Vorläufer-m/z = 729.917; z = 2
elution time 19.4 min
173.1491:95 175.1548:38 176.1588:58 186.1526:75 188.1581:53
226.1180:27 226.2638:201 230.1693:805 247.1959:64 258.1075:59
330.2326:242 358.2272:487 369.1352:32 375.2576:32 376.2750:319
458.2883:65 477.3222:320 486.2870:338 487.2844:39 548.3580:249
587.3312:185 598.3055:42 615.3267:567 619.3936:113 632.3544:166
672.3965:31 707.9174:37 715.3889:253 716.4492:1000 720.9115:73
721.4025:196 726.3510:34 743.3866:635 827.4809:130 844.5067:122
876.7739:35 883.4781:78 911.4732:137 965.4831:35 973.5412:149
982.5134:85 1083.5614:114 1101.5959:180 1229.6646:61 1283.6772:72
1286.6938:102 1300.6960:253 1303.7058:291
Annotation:
ion	m/z
y1	376.28
y2	477.32
y3	548.36
y4	619.39
y5	716.45
y6	844.51
y7	973.54
y7^2	487.28
y8	1101.60
b1	358.23
b2	486.29
b3	615.33
b4	743.39
b6	911.47
b7	982.51
b8	1083.56
y6-17	827.48
b3-17	598.31
b4-17	726.35
b7-17	965.48
a1	330.23
a2	458.29
a3	587.33
a4	715.39
a6	883.48
precursor-18^2	720.91
precursor-17^2	721.40
int. QP	226.12
int. QE	258.11
cleaved tag	230.17
Plausible peptides:
1. [+229.1629]-QQEQPAATK[+229.1629] - confident
Mods: a TMT 6/10/11-plex tag on the N-terminus and a TMT 6/10/11-plex tag on K9 | Calculated mass: 1457.8244 Da | Matched intensity: 81% | Cleavages seen: 8 of 8 | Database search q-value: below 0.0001 | Protein: Replication factor C subunit 5 (RFC5, P40937) | Neutral mass: 1457.819 Da | Order taken from the database: none

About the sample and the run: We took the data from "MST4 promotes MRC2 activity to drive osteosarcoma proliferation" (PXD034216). This sample is of Homo sapiens origin. Experimental condition: strain: SaOS-2; material: osteosarcoma cells; tmt mix: MST4 overexpression and empty vector control, three replicates each. The peptides come from proteins digested with trypsin. These are HCD spectra acquired on Orbitrap Fusion.